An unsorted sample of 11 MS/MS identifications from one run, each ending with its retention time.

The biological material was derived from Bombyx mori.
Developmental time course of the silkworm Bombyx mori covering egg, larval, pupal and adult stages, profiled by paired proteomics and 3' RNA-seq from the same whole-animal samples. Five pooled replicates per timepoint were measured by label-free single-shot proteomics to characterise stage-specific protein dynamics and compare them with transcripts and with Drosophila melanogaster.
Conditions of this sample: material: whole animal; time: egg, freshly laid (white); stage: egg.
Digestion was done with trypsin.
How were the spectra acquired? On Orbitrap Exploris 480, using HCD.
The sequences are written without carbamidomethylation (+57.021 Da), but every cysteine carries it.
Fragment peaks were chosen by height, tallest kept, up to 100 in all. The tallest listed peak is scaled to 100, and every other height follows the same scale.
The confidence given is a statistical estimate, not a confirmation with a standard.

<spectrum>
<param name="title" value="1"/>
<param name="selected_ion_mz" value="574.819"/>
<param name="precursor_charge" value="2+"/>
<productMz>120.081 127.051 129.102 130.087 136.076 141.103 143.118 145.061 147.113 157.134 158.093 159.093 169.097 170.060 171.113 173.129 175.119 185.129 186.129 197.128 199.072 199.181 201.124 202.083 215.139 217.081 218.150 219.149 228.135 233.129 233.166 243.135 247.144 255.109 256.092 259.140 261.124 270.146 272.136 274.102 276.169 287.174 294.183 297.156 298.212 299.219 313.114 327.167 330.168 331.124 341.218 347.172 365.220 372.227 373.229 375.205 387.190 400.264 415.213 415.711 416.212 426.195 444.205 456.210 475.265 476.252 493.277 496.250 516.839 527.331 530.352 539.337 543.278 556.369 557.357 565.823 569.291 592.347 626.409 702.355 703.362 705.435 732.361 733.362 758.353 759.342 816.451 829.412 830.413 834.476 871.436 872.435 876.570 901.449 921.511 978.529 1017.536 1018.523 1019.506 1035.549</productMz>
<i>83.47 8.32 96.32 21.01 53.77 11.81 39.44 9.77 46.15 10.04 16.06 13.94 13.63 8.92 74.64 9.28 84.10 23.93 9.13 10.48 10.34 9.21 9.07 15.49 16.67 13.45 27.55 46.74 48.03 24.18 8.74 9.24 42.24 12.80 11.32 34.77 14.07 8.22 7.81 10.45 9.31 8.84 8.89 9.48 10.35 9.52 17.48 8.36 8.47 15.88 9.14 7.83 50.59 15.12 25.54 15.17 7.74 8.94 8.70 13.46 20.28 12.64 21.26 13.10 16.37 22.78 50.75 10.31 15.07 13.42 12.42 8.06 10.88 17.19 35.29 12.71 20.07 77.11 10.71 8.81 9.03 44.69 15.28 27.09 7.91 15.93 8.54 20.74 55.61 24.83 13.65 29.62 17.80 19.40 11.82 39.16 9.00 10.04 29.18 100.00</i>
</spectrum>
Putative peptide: LGGSEIVQFAK - 99%
Fragment annotation: {"120.081": "F immonium", "129.102": "y1-H2O", "130.087": "y1-NH3", "143.118": "a2", "147.113": "y1", "171.113": "b2", "201.124": "y2-NH3", "202.083": "internal GGS", "218.150": "y2", "228.135": "b3", "256.092": "internal GSE-H2O", "274.102": "internal GSE", "297.156": "b4-H2O", "330.168": "internal SEI", "331.124": "internal GGSE", "341.218": "internal IVQ", "347.172": "internal QFA", "365.220": "y3", "375.205": "internal VQF", "387.190": "internal GSEI", "416.212": "a5", "426.195": "b5-H2O", "444.205": "b5", "475.265": "y4-H2O", "476.252": "y4-NH3", "493.277": "y4", "592.347": "y5", "705.435": "y6", "834.476": "y7", "921.511": "y8", "978.529": "y9", "1017.536": "y10-H2O", "1018.523": "y10-NH3", "1035.549": "y10"}
Recorded at 75.4 min

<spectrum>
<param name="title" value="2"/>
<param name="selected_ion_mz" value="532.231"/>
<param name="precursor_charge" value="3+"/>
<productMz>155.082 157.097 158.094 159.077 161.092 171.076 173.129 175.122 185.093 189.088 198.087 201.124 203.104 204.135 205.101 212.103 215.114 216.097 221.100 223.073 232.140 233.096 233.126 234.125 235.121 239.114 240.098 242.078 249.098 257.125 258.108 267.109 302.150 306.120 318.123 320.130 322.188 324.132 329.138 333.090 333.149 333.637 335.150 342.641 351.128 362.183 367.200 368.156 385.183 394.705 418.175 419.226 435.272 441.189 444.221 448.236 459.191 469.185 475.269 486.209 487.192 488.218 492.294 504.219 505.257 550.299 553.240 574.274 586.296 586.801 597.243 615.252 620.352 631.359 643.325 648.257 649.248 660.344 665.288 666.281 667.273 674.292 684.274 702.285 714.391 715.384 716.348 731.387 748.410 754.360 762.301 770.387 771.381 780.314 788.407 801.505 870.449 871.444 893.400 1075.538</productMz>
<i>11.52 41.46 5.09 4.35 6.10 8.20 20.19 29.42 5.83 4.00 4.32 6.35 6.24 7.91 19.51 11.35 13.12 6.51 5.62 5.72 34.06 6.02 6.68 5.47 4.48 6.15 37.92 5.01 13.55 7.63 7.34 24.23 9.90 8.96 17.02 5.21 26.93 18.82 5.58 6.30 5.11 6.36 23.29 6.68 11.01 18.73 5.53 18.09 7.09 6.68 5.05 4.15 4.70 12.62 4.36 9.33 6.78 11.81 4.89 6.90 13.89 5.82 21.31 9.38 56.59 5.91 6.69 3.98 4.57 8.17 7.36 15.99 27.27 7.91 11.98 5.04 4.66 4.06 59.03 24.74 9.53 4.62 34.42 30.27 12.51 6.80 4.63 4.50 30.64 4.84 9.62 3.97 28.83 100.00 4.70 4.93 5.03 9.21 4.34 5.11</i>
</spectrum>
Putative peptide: EHGYQSIDCGICR - 99%
Fragment annotation: {"158.094": "y1-NH3", "173.129": "internal SI-CO", "175.122": "y1", "198.087": "internal QS-H2O", "201.124": "internal SI", "216.097": "internal QS", "239.114": "a2", "249.098": "b2-H2O", "267.109": "b2", "306.120": "b3-H2O", "318.123": "y2-NH3", "324.132": "b3", "333.090": "internal DCG", "333.149": "y5²⁺", "335.150": "y2", "342.641": "b6-H2O²⁺", "448.236": "y3", "469.185": "b4-H2O", "486.209": "internal HGYQ", "487.192": "b4", "505.257": "y4", "597.243": "b5-H2O", "615.252": "b5", "648.257": "y5-NH3", "665.288": "y5", "674.292": "a6", "684.274": "b6-H2O", "702.285": "b6", "762.301": "y6-H2O", "780.314": "y6", "893.400": "y7"}
Recorded at 46.8 min

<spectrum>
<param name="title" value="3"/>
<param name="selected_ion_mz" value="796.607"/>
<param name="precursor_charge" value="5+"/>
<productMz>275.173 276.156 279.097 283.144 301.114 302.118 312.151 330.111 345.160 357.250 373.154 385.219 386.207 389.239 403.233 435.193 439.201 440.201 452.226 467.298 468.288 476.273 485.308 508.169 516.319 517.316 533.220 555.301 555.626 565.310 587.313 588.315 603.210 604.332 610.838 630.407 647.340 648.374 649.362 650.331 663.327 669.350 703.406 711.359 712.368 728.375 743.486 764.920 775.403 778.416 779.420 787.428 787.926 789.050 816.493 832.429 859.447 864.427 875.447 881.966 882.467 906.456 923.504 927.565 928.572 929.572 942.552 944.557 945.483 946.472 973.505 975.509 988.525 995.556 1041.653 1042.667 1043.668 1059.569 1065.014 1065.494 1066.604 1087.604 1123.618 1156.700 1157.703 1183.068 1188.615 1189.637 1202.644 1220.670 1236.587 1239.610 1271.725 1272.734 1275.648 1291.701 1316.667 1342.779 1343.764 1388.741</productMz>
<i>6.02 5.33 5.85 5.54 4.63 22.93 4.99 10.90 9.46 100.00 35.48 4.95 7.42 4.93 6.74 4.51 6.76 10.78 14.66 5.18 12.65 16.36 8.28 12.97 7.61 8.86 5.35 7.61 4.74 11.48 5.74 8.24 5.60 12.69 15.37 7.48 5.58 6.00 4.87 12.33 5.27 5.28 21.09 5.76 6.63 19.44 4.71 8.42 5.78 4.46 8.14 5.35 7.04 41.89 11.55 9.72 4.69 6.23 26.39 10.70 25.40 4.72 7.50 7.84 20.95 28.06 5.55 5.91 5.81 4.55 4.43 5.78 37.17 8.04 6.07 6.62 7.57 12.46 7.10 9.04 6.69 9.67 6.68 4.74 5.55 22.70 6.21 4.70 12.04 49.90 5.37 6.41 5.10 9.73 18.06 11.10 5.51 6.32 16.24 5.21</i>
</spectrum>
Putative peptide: HVTVIHNNHIFHVDVWGEDDILLSEDQLVQSLEK - 99%
Fragment annotation: {"276.156": "y2", "373.154": "internal WGE", "389.239": "y3", "476.273": "y4", "555.301": "b14³⁺", "587.313": "y5-NH3", "588.315": "b15³⁺", "604.332": "y5", "650.331": "b16³⁺", "669.350": "b17³⁺", "703.406": "y6", "712.368": "b18³⁺", "789.050": "b20³⁺", "816.493": "y7", "832.429": "b14²⁺", "864.427": "b22³⁺", "881.966": "b15²⁺", "944.557": "y8", "1059.569": "y9", "1183.068": "b20²⁺", "1188.615": "y10", "1239.610": "b21²⁺", "1275.648": "y11", "1388.741": "y12"}
Recorded at 108.4 min

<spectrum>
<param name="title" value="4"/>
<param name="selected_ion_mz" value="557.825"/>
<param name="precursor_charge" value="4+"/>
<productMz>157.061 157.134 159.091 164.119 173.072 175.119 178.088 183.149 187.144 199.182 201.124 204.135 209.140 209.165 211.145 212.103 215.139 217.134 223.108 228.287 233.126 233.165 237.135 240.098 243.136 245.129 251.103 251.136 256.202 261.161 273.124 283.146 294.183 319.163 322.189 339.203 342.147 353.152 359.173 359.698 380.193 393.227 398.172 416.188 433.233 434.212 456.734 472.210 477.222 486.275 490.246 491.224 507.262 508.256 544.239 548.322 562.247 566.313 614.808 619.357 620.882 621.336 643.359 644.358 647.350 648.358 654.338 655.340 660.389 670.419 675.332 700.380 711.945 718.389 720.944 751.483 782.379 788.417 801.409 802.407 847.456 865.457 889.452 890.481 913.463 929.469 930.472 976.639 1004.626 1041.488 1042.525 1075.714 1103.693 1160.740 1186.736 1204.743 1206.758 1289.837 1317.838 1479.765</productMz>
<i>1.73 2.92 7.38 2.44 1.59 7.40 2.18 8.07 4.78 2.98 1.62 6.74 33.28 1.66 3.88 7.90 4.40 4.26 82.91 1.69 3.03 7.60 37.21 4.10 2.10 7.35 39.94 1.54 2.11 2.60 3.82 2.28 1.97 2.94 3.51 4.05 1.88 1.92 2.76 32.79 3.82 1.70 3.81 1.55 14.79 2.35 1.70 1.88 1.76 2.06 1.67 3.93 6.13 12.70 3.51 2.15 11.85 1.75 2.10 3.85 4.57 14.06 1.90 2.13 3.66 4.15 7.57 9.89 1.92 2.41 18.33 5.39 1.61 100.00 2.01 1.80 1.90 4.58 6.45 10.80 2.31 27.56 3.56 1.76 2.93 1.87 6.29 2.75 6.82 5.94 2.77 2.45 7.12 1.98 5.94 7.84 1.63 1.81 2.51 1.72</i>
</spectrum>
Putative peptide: HVPTLAVLRPGVVTILENDGK - 98%
Fragment annotation: {"204.135": "y2", "209.140": "a2", "237.135": "b2", "319.163": "y3", "544.239": "y5-H2O", "548.322": "b5", "562.247": "y5", "619.357": "b6", "620.882": "b12²⁺", "621.336": "y12²⁺", "670.419": "b13²⁺", "675.332": "y6", "711.945": "b14-H2O²⁺", "720.944": "b14²⁺", "788.417": "y7", "889.452": "y8"}
Recorded at 99.9 min

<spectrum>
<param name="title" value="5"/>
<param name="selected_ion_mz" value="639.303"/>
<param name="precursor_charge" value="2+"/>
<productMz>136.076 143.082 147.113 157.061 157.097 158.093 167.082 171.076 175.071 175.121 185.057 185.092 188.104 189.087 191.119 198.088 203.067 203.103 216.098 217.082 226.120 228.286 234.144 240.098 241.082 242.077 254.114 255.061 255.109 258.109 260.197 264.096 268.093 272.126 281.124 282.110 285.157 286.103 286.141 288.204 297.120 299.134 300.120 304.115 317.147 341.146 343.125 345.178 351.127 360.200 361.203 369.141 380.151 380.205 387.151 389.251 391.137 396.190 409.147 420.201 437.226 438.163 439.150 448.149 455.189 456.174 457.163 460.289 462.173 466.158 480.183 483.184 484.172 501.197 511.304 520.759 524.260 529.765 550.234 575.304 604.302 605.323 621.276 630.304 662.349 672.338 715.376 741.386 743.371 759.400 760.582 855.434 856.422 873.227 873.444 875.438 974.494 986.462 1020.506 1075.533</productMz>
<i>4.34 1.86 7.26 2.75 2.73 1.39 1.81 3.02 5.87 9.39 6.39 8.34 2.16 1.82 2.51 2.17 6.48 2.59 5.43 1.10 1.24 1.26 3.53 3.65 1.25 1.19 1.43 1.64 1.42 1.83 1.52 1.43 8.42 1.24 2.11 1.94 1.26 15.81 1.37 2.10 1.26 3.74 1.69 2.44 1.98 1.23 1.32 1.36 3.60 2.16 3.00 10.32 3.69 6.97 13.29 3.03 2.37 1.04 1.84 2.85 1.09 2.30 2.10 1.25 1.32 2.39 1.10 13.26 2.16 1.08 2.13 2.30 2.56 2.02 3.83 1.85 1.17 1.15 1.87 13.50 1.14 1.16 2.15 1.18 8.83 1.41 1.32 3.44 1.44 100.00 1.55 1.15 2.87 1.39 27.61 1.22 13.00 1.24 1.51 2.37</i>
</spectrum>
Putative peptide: DSTTNPSDATLR - 99%
Fragment annotation: {"157.097": "internal PS-CO", "158.093": "y1-NH3", "167.082": "internal PS-H2O", "171.076": "internal ST-H2O", "175.071": "a2", "175.121": "y1", "185.057": "b2-H2O", "185.092": "internal PS", "188.104": "internal TN-CO", "189.087": "internal ST", "198.088": "internal TN-H2O", "203.067": "b2", "203.103": "internal TT", "216.098": "internal TN", "281.124": "internal NPS-H2O", "282.110": "internal PSD-H2O", "286.103": "b3-H2O", "288.204": "y2", "299.134": "internal NPS", "300.120": "internal PSD", "304.115": "b3", "317.147": "internal TTN", "380.205": "y7²⁺", "387.151": "b4-H2O", "389.251": "y3", "437.226": "y8²⁺", "460.289": "y4", "501.197": "b5-H2O", "529.765": "y10-NH3²⁺", "630.304": "p-H2O²⁺", "662.349": "y6", "741.386": "y7-H2O", "759.400": "y7", "855.434": "y8-H2O", "856.422": "y8-NH3", "873.444": "y8", "974.494": "y9", "1075.533": "y10"}
Recorded at 38.8 min

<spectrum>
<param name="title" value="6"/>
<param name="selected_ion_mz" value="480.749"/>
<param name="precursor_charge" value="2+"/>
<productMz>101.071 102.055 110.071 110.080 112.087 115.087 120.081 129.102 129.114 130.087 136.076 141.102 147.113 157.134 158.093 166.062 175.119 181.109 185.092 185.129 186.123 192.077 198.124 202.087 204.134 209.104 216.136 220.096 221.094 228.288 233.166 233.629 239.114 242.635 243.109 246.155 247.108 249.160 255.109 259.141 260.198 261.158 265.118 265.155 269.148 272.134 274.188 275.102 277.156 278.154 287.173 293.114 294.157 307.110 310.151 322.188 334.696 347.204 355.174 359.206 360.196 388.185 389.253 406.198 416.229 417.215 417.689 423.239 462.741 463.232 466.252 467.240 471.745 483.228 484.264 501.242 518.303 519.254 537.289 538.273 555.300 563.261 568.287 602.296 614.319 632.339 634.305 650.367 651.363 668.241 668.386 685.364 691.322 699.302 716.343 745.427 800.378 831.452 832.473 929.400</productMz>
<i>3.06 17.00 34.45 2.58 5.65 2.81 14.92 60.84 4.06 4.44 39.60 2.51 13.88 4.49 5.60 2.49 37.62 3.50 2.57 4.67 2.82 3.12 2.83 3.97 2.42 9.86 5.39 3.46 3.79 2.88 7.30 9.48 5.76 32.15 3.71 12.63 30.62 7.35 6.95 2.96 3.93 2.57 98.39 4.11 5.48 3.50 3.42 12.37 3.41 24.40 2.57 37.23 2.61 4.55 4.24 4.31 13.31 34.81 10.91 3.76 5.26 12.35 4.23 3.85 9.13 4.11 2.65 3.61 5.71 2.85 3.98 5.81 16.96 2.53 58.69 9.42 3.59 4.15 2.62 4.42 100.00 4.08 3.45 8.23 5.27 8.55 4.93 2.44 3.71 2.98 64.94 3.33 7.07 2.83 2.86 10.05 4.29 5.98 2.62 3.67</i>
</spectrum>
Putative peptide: EYLAHTAR - 99%
Fragment annotation: {"102.055": "a1", "110.071": "H immonium", "112.087": "R-NH3 immonium", "129.114": "R immonium", "136.076": "Y immonium", "157.134": "internal LA-CO", "158.093": "y1-NH3", "175.119": "y1", "181.109": "internal AH-CO", "185.129": "internal LA", "209.104": "internal AH", "233.629": "y4-H2O²⁺", "239.114": "internal HT", "242.635": "y4²⁺", "246.155": "y2", "249.160": "internal YL-CO", "265.118": "a2", "269.148": "y5-H2O²⁺", "275.102": "b2-H2O", "277.156": "internal YL", "278.154": "y5²⁺", "293.114": "b2", "310.151": "internal AHT", "322.188": "internal LAH", "334.696": "y6²⁺", "347.204": "y3", "388.185": "b3-H2O", "406.198": "b3", "416.229": "y7²⁺", "466.252": "y4-H2O", "467.240": "y4-NH3", "471.745": "p-H2O²⁺", "484.264": "y4", "537.289": "y5-H2O", "538.273": "y5-NH3", "555.300": "y5", "650.367": "y6-H2O", "651.363": "y6-NH3", "668.386": "y6", "831.452": "y7"}
Recorded at 25.8 min

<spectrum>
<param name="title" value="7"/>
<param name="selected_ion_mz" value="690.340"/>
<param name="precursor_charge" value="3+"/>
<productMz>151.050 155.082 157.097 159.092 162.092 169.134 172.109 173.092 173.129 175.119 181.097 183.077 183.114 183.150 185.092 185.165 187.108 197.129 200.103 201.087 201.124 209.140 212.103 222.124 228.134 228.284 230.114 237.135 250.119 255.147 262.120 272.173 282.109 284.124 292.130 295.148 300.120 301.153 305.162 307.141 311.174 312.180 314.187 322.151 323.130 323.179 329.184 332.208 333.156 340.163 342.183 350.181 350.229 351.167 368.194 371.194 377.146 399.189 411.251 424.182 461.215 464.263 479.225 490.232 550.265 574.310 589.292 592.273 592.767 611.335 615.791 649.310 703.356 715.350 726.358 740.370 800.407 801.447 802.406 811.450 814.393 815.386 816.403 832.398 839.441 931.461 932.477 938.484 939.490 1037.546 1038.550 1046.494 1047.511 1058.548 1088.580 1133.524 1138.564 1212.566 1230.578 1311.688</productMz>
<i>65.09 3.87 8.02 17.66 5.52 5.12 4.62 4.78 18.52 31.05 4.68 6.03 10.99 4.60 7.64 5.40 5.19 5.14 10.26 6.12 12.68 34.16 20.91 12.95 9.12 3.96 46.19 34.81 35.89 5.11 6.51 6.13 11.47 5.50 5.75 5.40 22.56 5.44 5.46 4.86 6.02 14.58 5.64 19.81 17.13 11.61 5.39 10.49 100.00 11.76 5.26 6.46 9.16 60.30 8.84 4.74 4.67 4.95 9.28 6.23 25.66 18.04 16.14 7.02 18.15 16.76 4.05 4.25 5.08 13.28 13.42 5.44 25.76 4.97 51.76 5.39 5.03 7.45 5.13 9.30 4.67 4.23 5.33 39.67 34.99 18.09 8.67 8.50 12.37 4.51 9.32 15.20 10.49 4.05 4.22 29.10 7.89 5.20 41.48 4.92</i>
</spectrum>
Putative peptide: HVINFDLPSDVEEYVHR - 99%
Fragment annotation: {"175.119": "y1", "209.140": "a2", "237.135": "b2", "282.109": "internal PSD-H2O", "295.148": "y2-NH3", "300.120": "internal PSD", "312.180": "y2", "332.208": "b3-H2O", "377.146": "internal NFD", "399.189": "internal PSDV", "411.251": "y3", "464.263": "b4", "490.232": "internal INFD", "574.310": "y4", "611.335": "b5", "615.791": "y10²⁺", "703.356": "y5", "726.358": "b6", "811.450": "a7", "814.393": "y6-H2O", "832.398": "y6", "839.441": "b7", "931.461": "y7", "1046.494": "y8", "1133.524": "y9", "1138.564": "b10", "1212.566": "y10-H2O", "1230.578": "y10"}
Recorded at 96.1 min

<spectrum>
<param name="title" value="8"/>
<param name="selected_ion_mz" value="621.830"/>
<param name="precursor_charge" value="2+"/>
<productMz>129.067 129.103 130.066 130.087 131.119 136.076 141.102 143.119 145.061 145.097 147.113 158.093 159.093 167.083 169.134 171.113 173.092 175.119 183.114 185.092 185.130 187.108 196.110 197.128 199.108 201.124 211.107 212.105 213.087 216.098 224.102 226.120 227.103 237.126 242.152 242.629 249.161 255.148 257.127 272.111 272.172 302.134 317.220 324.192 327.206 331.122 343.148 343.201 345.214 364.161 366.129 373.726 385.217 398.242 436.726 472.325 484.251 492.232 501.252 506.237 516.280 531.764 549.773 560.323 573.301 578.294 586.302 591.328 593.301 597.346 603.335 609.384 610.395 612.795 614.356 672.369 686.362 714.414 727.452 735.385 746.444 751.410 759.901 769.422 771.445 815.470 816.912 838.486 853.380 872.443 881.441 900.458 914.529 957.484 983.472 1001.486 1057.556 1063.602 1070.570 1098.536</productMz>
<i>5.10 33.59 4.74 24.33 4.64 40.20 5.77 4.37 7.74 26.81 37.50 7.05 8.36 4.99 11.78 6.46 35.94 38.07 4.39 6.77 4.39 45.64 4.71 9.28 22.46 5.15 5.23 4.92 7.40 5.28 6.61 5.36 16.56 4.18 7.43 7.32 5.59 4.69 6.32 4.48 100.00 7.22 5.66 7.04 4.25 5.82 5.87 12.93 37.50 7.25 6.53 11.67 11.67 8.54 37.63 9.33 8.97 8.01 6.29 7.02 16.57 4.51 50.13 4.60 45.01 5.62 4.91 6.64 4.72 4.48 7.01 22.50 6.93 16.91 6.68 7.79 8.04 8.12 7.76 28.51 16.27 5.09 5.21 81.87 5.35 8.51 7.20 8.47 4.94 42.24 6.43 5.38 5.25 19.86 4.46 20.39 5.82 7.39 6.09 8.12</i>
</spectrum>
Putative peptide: TALGMPVGPGSQK - 99%
Fragment annotation: {"129.103": "y1-H2O", "130.087": "y1-NH3", "145.097": "a2", "147.113": "y1", "173.092": "b2", "212.105": "internal GPG", "242.152": "internal ALG", "343.201": "b4", "385.217": "y8²⁺", "516.280": "y5", "573.301": "y6", "672.369": "y7", "751.410": "y8-H2O", "769.422": "y8", "900.458": "y9", "957.484": "y10", "1070.570": "y11"}
Recorded at 63.5 min

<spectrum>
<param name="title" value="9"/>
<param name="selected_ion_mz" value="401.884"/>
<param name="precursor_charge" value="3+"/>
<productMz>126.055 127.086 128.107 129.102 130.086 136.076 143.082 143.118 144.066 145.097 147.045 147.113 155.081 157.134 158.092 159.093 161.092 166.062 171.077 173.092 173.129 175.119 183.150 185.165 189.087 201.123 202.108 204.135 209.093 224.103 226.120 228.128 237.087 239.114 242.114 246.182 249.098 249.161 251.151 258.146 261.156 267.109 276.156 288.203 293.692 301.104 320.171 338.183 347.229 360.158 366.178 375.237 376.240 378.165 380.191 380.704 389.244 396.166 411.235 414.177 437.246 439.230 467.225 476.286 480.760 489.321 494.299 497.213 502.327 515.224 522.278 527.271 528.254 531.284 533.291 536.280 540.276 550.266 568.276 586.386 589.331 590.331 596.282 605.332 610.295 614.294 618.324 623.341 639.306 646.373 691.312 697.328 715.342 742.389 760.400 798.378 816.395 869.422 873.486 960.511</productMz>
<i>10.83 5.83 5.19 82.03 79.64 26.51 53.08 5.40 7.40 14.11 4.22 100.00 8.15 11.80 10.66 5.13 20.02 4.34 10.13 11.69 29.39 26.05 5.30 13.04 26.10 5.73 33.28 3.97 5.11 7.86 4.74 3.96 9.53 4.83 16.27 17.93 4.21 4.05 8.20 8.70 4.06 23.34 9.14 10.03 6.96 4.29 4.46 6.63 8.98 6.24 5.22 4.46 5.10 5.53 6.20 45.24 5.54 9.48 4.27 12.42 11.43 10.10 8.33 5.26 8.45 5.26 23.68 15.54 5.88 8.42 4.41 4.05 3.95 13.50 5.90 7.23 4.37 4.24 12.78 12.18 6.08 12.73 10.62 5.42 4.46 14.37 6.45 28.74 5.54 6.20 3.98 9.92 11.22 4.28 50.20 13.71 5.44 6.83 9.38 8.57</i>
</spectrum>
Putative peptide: AATSIHEFTVK - 99%
Fragment annotation: {"129.102": "y1-H2O", "130.086": "y1-NH3", "143.082": "b2", "147.113": "y1", "226.120": "b3-H2O", "246.182": "y2", "320.171": "internal SIH-H2O", "338.183": "internal SIH", "347.229": "y3", "360.158": "internal EFT-H2O", "378.165": "internal EFT", "380.191": "internal IHE", "380.704": "y6²⁺", "396.166": "internal HEF-H2O", "414.177": "internal HEF", "437.246": "y7²⁺", "439.230": "internal TSIH", "467.225": "internal SIHE", "476.286": "y4-H2O", "480.760": "y8²⁺", "494.299": "y4", "515.224": "internal HEFT", "522.278": "y9-H2O²⁺", "531.284": "y9²⁺", "605.332": "y5-H2O", "623.341": "y5", "742.389": "y6-H2O", "760.400": "y6", "873.486": "y7", "960.511": "y8"}
Recorded at 51.2 min

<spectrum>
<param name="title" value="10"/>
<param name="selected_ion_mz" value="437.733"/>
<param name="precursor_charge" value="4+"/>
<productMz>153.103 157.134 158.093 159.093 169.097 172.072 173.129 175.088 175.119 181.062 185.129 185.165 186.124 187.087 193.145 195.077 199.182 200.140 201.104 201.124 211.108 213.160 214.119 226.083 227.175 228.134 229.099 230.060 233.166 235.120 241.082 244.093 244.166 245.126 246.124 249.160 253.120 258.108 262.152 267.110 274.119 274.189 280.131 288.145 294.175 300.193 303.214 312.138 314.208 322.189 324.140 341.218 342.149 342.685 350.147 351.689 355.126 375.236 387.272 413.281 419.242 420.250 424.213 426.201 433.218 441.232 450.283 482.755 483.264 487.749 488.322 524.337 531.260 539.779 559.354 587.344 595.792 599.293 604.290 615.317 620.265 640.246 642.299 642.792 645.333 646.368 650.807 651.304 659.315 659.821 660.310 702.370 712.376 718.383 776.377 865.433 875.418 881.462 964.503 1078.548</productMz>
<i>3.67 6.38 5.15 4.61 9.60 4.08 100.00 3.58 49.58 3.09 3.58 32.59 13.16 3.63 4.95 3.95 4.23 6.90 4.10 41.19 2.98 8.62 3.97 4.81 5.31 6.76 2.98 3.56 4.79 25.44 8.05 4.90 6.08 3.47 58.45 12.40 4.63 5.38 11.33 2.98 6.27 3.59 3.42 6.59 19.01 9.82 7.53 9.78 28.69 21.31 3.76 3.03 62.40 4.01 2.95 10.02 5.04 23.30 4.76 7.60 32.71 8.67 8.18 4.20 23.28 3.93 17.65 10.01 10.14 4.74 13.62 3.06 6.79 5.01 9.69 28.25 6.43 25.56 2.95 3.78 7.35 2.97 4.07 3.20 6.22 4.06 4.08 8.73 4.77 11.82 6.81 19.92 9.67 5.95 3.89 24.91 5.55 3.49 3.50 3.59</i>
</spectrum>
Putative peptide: SILVQENVYDHFKR - 99%
Fragment annotation: {"158.093": "y1-NH3", "173.129": "a2", "175.119": "y1", "185.165": "internal LV-CO", "186.124": "internal NV-CO", "199.182": "internal IL-CO", "200.140": "internal VQ-CO", "201.124": "b2", "213.160": "internal LV", "214.119": "internal NV", "226.083": "internal EN-H2O", "227.175": "internal IL", "228.134": "internal VQ", "244.093": "internal EN", "258.108": "internal QE", "294.175": "y4²⁺", "303.214": "y2", "314.208": "b3", "341.218": "internal LVQ", "342.685": "y5-H2O²⁺", "351.689": "y5²⁺", "413.281": "b4", "424.213": "y6-H2O²⁺", "433.218": "y6²⁺", "450.283": "y3", "482.755": "y7²⁺", "531.260": "y8-NH3²⁺", "539.779": "y8²⁺", "587.344": "y4", "659.315": "y10-H2O²⁺", "659.821": "y10-NH3²⁺", "702.370": "y5", "865.433": "y6", "964.503": "y7", "1078.548": "y8"}
Recorded at 70.1 min

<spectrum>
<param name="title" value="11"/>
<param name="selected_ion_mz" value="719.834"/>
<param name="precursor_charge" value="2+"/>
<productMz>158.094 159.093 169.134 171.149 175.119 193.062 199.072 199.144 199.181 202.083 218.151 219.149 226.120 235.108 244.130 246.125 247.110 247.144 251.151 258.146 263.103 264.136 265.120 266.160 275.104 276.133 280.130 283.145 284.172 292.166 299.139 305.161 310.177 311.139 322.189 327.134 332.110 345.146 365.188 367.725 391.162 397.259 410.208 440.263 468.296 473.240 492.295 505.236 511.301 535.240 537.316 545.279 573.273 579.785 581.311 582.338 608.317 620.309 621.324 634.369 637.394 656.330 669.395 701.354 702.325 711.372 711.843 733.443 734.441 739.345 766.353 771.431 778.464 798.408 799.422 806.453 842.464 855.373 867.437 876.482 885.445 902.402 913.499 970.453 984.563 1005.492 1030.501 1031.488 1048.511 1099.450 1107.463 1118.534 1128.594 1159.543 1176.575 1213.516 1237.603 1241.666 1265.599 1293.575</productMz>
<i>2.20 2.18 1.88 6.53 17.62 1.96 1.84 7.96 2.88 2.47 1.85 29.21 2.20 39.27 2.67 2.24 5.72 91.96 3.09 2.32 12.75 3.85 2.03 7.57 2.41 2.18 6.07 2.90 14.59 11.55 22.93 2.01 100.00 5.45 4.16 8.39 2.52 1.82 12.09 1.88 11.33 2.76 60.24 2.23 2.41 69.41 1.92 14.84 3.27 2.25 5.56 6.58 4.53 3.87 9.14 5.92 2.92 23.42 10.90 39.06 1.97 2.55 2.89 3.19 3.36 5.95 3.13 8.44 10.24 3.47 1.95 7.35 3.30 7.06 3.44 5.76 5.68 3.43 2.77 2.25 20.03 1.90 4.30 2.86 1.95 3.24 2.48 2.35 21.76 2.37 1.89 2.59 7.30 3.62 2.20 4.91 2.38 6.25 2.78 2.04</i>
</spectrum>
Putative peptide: DFQYSSEANIHK - 99%
Fragment annotation: {"235.108": "a2", "263.103": "b2", "266.160": "y2-H2O", "284.172": "y2", "391.162": "b3", "397.259": "y3", "511.301": "y4", "579.785": "y10-H2O²⁺", "582.338": "y5", "711.372": "y6", "798.408": "y7", "867.437": "y8-H2O", "885.445": "y8", "1030.501": "y9-H2O", "1031.488": "y9-NH3", "1048.511": "y9", "1159.543": "y10-NH3", "1176.575": "y10"}
Apparently also in the isolation window: VVLGSAAAHPPPPAR [z=2] - y1 175.119, b2 199.144, y4 440.263, y5 537.316, y6 634.369, b8 669.395, y7 771.431, b9 806.453, y8 842.464, y9 913.499, y12 1128.594
Recorded at 48.4 min